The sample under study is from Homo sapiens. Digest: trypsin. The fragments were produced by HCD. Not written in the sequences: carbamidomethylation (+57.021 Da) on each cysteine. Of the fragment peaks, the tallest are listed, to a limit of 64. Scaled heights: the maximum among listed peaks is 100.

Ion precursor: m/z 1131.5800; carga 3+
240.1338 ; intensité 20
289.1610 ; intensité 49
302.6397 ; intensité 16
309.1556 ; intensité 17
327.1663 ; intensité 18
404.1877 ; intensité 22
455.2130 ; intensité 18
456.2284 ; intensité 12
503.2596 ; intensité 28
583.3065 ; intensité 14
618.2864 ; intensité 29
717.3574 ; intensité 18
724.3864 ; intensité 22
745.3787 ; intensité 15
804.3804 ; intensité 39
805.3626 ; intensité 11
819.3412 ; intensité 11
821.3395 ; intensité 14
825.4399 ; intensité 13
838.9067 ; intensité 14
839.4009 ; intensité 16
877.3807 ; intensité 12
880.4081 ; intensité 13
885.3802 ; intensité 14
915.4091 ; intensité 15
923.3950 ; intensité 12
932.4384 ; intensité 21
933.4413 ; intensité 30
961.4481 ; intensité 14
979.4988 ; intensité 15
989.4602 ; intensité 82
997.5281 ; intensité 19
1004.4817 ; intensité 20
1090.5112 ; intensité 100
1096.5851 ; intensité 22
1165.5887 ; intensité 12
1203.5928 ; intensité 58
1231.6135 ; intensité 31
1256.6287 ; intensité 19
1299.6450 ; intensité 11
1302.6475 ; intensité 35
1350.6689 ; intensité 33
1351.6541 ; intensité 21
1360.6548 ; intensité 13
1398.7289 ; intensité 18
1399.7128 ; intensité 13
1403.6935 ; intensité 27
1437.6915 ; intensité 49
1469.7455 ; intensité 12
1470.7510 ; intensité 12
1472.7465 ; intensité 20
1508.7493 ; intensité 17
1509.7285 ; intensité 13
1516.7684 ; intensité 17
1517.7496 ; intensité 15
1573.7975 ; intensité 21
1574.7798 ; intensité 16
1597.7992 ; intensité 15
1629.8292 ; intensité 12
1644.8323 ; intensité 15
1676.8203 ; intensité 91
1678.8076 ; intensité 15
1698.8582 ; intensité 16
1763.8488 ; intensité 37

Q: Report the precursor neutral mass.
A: The calculation (m/z − 1.00728) × 3 returns 3391.718 Da.

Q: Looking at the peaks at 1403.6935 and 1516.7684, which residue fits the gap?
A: They sit 113.0749 apart, and that matches leucine or isoleucine (L/I) (residue mass 113.0841).

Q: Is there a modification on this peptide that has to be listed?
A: No, nothing to report.

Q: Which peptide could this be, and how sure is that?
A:
1. IGVPEEVSSVVCFLLSPAASFITGQSVDVDGGR, probability 99%

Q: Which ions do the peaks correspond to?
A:
289.1610 → y3+ +GGR
404.1877 → y4+ +D
503.2596 → y5+ +V
618.2864 → y6+ +D
717.3574 → y7+ +V
804.3804 → y8+ +S
932.4384 → y9+ +Q
989.4602 → y10+ +G
1090.5112 → y11+ +T
1203.5928 → y12+ +I
1350.6689 → y13+ +F
1437.6915 → y14+ +S
1508.7493 → y15+ +A
1676.8203 → y17+ +PA
838.9067 → y17++
1763.8488 → y18+ +S
724.3864 → b7+
997.5281 → b10+ +SSV
1096.5851 → b11+ +V
1256.6287 → b12+ +C
1403.6935 → b13+ +F
1516.7684 → b14+ +L
1629.8292 → b15+ +L
915.4091 → y9-NH3+
979.4988 → b10-H2O+
1698.8582 → b16-H2O+
240.1338 → int(PAA)
327.1663 → int(SPAA)
455.2130 → int(VPEE)
839.4009 → y17++ 13C